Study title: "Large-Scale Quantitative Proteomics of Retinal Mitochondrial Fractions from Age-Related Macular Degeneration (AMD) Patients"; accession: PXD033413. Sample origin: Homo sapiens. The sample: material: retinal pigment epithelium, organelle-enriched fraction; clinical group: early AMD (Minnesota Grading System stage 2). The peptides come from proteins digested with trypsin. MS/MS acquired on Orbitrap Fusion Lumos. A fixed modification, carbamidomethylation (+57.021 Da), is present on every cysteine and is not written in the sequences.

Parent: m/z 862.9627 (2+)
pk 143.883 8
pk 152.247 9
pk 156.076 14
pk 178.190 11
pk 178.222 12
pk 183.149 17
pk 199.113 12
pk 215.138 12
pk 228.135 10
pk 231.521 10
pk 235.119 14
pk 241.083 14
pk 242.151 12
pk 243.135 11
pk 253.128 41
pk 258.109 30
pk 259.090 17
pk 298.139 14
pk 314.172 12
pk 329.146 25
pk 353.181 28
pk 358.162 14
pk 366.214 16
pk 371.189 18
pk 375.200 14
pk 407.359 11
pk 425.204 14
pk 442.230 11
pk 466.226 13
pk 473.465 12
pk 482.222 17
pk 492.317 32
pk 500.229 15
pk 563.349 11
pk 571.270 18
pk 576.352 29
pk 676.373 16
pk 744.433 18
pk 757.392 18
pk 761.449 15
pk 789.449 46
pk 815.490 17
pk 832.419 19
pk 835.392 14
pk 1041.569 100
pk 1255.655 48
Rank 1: ELQEALPEAPAPLLPH, 0.99
Monoisotopic mass: 1723.9145 Da; Backbone bonds with an ion: 11 of 15; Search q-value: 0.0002; Protein: Bcl-2-like protein 13 (BCL2L13, Q9BXK5); Termini: one end was not made by the enzyme; Order not fixed by the main ion series: E1-L2, P7-E8, P10-A11, P12-L13
Interpreted peaks:
y1	156.076
a2	215.138
y2-H2O	235.119
b2	243.135
y2	253.128
int(QE)	258.109
int(PEA)	298.139
int(EAL)	314.172
int(QEA)	329.146
b3-H2O	353.181
y3	366.214
b3	371.189
int(LQEA)	442.230
int(PEAPA)	466.226
b4-H2O	482.222
int(PAPLL)	492.317
b4	500.229
b5	571.270
y5	576.352
y7	744.433
y15-H2O²⁺	789.449
y8	815.490
y10	1041.569